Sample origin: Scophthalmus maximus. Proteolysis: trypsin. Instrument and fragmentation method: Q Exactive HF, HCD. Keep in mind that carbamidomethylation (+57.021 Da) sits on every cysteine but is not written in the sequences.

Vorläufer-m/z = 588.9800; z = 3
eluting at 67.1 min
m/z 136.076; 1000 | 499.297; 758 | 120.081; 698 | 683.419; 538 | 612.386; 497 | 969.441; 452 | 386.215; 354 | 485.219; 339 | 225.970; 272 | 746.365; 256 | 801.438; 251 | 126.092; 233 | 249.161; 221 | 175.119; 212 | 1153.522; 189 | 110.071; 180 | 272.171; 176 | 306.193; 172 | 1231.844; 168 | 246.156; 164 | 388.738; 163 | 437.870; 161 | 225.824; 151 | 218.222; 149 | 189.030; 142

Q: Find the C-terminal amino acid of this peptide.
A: R, that is, arginine.

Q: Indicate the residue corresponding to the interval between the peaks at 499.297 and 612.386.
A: The residue matching the gap of 113.089 is leucine or isoleucine (L/I), residue mass 113.084.

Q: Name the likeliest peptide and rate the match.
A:
1) YPDIHDLDLALLNPR	high, 99%

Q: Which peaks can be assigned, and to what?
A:
ion	m/z
Imm-H	110.07
Imm-Y	136.08
y1	175.12
y2	272.17
y3	386.22
b8++	485.22
y4	499.30
y5	612.39
y6	683.42
y14++	801.44
b8	969.44